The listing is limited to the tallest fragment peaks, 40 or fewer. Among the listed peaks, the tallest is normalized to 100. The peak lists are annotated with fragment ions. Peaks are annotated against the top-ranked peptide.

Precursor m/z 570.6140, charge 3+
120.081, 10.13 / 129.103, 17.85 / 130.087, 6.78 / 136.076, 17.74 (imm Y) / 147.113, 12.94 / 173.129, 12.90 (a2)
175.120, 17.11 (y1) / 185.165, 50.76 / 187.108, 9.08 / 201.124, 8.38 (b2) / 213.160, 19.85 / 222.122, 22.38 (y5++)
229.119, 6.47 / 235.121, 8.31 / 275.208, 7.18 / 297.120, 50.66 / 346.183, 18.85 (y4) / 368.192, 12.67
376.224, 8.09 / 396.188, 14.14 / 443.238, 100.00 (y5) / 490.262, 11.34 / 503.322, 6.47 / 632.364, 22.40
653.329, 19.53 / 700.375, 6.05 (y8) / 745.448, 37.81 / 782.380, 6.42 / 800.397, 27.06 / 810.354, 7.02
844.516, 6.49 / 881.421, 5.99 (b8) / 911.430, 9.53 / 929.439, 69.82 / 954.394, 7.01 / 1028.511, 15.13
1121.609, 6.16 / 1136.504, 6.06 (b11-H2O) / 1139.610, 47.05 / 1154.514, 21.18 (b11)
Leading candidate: SIPHPDYAESGIPGGGR, probability 90%
PTMs: none; Monoisotopic mass: 1708.8169 Da; Explained intensity: 31%; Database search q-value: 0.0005; Taxon: Sordaria macrospora; Neutral mass: 1708.820 Da; Stretches of unproven order: S1-I2, P3-A8, S10-G11

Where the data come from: Species of origin: Sordaria macrospora. Recorded for this sample: material: mycelium; medium: biomalt maize medium (BMM), liquid; time: 3 days growth; extract: anti-TagRFP-T pulldown, in-gel tryptic digest. The proteins were cleaved with trypsin. Instrument: Q Exactive HF. The software merged each recognised isotope cluster into one peak at charge 1.